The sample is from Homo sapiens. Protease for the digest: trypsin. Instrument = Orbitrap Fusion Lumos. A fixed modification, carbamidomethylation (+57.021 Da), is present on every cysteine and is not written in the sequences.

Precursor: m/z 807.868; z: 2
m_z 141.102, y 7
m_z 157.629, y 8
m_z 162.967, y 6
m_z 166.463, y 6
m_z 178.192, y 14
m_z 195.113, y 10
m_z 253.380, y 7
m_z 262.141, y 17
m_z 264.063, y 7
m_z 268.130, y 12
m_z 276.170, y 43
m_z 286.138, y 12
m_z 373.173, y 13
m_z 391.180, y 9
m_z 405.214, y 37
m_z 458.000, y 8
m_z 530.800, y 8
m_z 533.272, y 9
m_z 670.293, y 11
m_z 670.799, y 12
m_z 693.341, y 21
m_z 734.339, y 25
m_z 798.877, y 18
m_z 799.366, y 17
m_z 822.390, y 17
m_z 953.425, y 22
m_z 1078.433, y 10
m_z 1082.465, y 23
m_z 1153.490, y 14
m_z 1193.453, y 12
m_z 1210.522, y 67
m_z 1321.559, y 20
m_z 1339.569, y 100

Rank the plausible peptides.
FKEGAEMESSKEDK
Posterior probability: 0.99

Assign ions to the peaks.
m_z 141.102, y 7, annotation unknown
m_z 157.629, y 8, annotation unknown
m_z 162.967, y 6, annotation unknown
m_z 166.463, y 6, annotation unknown
m_z 178.192, y 14, annotation unknown
m_z 195.113, y 10, annotation unknown
m_z 253.380, y 7, annotation unknown
m_z 262.141, y 17, annotation y2
m_z 264.063, y 7, annotation unknown
m_z 268.130, y 12, annotation unknown
m_z 276.170, y 43, annotation b2
m_z 286.138, y 12, annotation unknown
m_z 373.173, y 13, annotation y3-H2O
m_z 391.180, y 9, annotation y3
m_z 405.214, y 37, annotation b3
m_z 458.000, y 8, annotation unknown
m_z 530.800, y 8, annotation unknown
m_z 533.272, y 9, annotation b5
m_z 670.293, y 11, annotation y12(2+)
m_z 670.799, y 12, annotation y12(2+) isotope
m_z 693.341, y 21, annotation y6
m_z 734.339, y 25, annotation y13(2+)
m_z 798.877, y 18, annotation p-H2O(2+)
m_z 799.366, y 17, annotation p-NH3(2+)
m_z 822.390, y 17, annotation y7
m_z 953.425, y 22, annotation y8
m_z 1078.433, y 10, annotation b10-H2O
m_z 1082.465, y 23, annotation y9
m_z 1153.490, y 14, annotation y10
m_z 1193.453, y 12, annotation unknown
m_z 1210.522, y 67, annotation y11
m_z 1321.559, y 20, annotation y12-H2O
m_z 1339.569, y 100, annotation y12

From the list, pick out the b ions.
b2, b3 and b5.

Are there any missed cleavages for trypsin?
The missed-cleavage count is 2, with no cut after K2 and K11.

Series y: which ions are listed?
y2, y3, y6, y7, y8, y9, y10, y11, y12 and y13.

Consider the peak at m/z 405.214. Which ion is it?
The ion at m/z 405.214 is b3, corresponding to the first 3 residues (FKE), charge 1+.